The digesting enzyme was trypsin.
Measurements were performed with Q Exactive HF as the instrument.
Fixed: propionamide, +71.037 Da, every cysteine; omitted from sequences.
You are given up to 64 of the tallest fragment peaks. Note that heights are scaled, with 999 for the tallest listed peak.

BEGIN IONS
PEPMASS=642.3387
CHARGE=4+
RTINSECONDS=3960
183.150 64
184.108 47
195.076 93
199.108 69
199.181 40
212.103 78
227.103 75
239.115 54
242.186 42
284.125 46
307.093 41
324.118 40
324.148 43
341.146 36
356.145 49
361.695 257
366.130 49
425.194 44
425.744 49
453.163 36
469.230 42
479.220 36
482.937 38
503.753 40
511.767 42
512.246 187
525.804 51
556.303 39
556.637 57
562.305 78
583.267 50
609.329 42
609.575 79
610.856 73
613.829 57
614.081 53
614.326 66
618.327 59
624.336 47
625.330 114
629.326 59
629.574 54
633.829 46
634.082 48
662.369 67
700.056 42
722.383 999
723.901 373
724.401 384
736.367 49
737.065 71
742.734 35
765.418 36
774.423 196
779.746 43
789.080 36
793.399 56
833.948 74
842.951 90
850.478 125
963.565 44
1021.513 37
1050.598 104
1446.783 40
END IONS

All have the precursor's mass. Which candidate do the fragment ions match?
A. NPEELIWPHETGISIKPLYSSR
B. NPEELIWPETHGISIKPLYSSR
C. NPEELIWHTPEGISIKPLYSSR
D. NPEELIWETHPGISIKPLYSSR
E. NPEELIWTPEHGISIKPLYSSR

NPEELIWHTPEGISIKPLYSSR, candidate C. b and y ions matched: 17 for A, 17 for B, 21 for C, 17 for D and 17 for E.

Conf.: 99%
Ion assignments: 184.108 a2 | 195.076 b2-NH3 | 199.108 int. TP | 212.103 b2 | 227.103 int. PE | 239.115 int. HT | 242.186 int. IK | 284.125 int. PEG | 324.118 b3-NH3 | 324.148 int. WH | 341.146 b3 | 356.145 int. PEE | 361.695 y6(2+) | 425.194 int. WHT | 425.744 y7(2+) | 453.163 b4-NH3 | 469.230 int. PEEL | 482.937 y13(3+) | 512.246 y4 | 525.804 y9(2+) | 562.305 y15(3+) | 583.267 b5 | 610.856 y11(2+) | 613.829 y21(4+) | 614.081 y21(4+) M+1 | 624.336 y16(3+) | 625.330 y5 | 722.383 y6 | 723.901 y13(2+) | 724.401 y13(2+) M+1 | 742.734 y19(3+) | 765.418 y14-H2O(2+) | 774.423 y14(2+) | 833.948 y15-H2O(2+) | 842.951 y15(2+) | 850.478 y7 | 963.565 y8 | 1050.598 y9 | 1446.783 y13